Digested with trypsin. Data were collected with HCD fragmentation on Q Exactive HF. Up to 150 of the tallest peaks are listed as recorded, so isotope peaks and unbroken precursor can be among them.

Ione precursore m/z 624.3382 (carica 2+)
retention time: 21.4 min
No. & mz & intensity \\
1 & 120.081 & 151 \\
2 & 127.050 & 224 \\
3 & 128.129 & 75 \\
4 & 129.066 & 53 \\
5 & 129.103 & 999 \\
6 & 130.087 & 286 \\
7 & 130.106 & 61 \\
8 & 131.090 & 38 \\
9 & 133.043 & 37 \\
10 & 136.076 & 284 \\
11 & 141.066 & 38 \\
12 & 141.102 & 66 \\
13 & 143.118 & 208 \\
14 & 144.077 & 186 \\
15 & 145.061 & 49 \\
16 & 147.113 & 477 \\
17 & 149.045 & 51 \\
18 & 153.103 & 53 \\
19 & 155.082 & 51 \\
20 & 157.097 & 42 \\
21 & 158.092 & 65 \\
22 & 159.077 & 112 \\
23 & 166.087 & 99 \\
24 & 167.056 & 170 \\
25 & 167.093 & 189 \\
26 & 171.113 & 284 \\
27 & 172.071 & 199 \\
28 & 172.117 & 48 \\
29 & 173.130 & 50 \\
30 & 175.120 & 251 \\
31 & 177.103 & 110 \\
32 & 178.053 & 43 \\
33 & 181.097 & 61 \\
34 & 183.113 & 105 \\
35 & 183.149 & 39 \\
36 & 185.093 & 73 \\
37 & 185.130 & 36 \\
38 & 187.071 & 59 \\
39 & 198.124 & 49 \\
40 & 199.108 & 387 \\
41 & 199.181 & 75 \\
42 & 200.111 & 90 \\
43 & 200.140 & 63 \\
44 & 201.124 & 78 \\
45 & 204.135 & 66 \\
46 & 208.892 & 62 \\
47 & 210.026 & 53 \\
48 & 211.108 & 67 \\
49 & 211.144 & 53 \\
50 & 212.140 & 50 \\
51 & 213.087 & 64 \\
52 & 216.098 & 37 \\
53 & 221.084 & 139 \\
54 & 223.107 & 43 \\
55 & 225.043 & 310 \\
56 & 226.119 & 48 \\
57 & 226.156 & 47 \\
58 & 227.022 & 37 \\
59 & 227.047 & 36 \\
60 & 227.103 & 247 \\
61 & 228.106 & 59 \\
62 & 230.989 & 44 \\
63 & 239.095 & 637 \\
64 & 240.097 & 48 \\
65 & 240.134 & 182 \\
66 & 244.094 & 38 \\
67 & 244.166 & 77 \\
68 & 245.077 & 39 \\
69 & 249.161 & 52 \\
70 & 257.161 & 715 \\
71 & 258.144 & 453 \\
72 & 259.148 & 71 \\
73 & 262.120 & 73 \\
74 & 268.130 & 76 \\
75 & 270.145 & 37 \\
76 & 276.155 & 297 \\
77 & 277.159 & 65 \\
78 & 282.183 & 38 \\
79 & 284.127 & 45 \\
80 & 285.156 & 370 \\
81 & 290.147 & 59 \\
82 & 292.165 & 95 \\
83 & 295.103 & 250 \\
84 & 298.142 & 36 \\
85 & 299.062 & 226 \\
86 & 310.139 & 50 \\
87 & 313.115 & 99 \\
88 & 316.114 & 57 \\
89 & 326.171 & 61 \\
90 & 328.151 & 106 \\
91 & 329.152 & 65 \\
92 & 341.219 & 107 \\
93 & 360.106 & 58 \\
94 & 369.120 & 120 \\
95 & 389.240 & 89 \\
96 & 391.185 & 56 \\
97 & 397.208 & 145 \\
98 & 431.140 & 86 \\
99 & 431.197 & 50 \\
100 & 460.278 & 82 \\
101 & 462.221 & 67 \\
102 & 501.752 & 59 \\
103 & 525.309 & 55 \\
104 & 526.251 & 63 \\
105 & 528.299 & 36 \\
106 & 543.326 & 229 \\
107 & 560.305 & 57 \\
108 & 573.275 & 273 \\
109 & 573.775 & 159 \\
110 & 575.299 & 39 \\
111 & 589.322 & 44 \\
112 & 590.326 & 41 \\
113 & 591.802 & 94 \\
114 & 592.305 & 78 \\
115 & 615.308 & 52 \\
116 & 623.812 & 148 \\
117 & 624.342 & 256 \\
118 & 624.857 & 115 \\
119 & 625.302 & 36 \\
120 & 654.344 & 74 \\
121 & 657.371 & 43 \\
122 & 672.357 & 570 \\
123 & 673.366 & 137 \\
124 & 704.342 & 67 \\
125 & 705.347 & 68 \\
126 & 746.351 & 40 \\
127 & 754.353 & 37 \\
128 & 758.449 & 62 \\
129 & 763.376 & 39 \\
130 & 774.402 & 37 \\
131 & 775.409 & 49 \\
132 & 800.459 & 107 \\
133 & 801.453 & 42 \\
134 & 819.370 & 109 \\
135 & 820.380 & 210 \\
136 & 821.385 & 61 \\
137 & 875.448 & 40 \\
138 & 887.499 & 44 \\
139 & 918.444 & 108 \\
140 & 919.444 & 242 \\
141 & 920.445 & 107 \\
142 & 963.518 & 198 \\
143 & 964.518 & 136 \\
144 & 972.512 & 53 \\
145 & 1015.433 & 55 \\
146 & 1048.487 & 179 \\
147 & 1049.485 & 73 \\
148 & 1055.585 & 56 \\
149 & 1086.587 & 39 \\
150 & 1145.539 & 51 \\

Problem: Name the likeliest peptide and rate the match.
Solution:
1) (+57.02)-NLYKPLADEK [fairly confident]

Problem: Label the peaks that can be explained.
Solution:
m/z 129.103: y1-H2O
m/z 130.087: y1-NH3
m/z 130.106: y1-H2O iso1
m/z 131.090: y1-NH3 iso1
m/z 136.076: imm(Y)
m/z 144.077: a1
m/z 147.113: y1
m/z 172.071: b1
m/z 257.161: a2
m/z 258.144: y2-H2O
m/z 259.148: y2-H2O iso1
m/z 268.130: b2-NH3
m/z 276.155: y2
m/z 277.159: y2 iso1
m/z 282.183: internal PLA
m/z 285.156: b2
m/z 316.114: internal ADE
m/z 391.185: y3
m/z 397.208: internal PLAD
m/z 431.197: b3-NH3
m/z 462.221: y4
m/z 526.251: internal PLADE
m/z 575.299: y5
m/z 654.344: y6-H2O
m/z 672.357: y6
m/z 673.366: y6 iso1
m/z 800.459: y7
m/z 963.518: y8
m/z 964.518: y8 iso1
m/z 972.512: b8

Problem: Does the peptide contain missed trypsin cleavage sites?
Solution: None present.

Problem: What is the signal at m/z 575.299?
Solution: m/z 575.299 is y5: the last 5 residues (LADEK), charge 1+.